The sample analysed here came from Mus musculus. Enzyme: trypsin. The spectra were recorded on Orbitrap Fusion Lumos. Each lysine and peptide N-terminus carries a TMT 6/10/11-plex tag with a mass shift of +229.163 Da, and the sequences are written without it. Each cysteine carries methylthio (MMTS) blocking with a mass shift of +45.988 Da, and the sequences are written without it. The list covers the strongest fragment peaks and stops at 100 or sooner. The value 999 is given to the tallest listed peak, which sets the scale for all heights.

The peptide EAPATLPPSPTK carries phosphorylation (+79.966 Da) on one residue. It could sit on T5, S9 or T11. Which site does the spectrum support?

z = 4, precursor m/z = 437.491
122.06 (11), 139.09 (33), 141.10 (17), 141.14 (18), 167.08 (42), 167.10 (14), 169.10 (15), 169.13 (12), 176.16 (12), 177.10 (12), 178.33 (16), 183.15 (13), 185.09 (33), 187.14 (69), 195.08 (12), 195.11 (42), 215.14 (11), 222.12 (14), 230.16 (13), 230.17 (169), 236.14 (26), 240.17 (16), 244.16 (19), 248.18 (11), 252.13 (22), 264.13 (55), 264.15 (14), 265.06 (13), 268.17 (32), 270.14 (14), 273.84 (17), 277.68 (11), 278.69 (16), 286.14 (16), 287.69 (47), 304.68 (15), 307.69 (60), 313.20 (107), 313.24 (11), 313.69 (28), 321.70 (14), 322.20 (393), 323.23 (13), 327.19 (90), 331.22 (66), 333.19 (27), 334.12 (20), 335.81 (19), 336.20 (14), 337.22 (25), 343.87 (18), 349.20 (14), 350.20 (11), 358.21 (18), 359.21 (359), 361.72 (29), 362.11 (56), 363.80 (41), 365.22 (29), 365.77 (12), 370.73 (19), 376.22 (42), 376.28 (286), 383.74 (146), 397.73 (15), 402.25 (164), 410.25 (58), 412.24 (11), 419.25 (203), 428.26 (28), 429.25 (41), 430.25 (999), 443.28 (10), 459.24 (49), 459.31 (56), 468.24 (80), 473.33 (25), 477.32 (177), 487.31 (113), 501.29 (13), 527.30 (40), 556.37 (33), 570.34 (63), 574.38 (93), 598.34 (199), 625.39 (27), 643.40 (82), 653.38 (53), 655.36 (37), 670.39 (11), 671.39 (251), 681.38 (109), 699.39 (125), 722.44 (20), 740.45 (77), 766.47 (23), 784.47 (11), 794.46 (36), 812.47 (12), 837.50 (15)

It sits on S9: EAPATLPPS(ph)PTK. y3²⁺ at 287.69, y2 at 477.32 and y3 at 574.38 can be matched with the modification on S9, but not with it on T11. On the basis of y6²⁺ at 468.24, b5 at 699.39 and b6 at 812.47, the site that fits is S9, not T5.

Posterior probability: 0.99
Ions assigned:
- internal AP-CO, 141.10
- internal AP, 169.10
- internal TL-CO, 187.14
- internal PP, 195.11
- internal TL, 215.14
- y2-H2O²⁺, 230.16
- whole tag, 230.17
- internal PAT-H2O, 252.13
- internal PS(ph), 265.06
- internal PAT, 270.14
- y3-H2O²⁺, 278.69
- y3²⁺, 287.69
- y4-H3PO4²⁺, 322.20
- a1, 331.22
- b1, 359.21
- internal PPS(ph), 362.11
- y5-H3PO4²⁺, 370.73
- y1, 376.28
- a2, 402.25
- b2-H2O, 412.24
- y6-H3PO4²⁺, 419.25
- b2, 430.25
- y6-H2O²⁺, 459.24
- y2-H2O, 459.31
- y6²⁺, 468.24
- y2, 477.32
- b3, 527.30
- y3-H2O, 556.37
- a4, 570.34
- y3, 574.38
- b4, 598.34
- y4-H3PO4, 643.40
- a5, 671.39
- b5-H2O, 681.38
- b5, 699.39
- y5-H3PO4, 740.45
- a6, 784.47
- b6-H2O, 794.46
- b6, 812.47
- y6-H3PO4, 837.50